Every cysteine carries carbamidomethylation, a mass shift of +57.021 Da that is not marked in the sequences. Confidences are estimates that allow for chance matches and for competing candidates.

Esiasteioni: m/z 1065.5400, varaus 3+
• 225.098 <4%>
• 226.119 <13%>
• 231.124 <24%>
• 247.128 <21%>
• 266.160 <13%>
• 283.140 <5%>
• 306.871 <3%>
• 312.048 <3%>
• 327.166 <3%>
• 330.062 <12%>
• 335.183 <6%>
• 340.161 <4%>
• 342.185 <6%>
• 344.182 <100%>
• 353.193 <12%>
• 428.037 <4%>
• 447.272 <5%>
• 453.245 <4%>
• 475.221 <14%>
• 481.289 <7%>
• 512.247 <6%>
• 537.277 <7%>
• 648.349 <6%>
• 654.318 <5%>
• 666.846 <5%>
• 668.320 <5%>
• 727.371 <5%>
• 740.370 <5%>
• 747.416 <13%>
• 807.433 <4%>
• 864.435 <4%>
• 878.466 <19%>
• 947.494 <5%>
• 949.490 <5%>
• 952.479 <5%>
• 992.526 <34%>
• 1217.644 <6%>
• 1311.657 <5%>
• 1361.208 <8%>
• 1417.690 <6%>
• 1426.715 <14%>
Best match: KHSKPTQANPQGGISNQEAPIHVSNVMPLD (90%)
Modifications: none
Molecular formula: C136H220N42O45S
Monoisotopic mass: 3193.5938 Da
Mass error: +1.4 ppm
Cleavages seen: 8 of 29
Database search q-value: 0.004
Taxon: Bacillus subtilis
Neutral mass: 3193.598 Da
Peak identities: 225.098 int. HS, 226.119 int. PQ, 247.128 y2, 266.160 b2, 283.140 int. ANP, 327.166 int. PTQ, 335.183 b3-18, 340.161 int. NPQ, 342.185 int. MPL, 344.182 y3, 353.193 b3, 447.272 int. PIHV, 453.245 int. PQGGI, 475.221 y4, 481.289 b4, 512.247 int. PTQAN, 648.349 int. PIHVSN, 992.526 b9, 1217.644 b11, 1417.690 b27-17(2+)

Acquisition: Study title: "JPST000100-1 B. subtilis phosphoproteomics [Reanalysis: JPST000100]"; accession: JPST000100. Species: Bacillus subtilis. Sample conditions: extract: phosphopeptide enrichment. For digestion, trypsin was used. Acquisition instrument: TripleTOF 5600.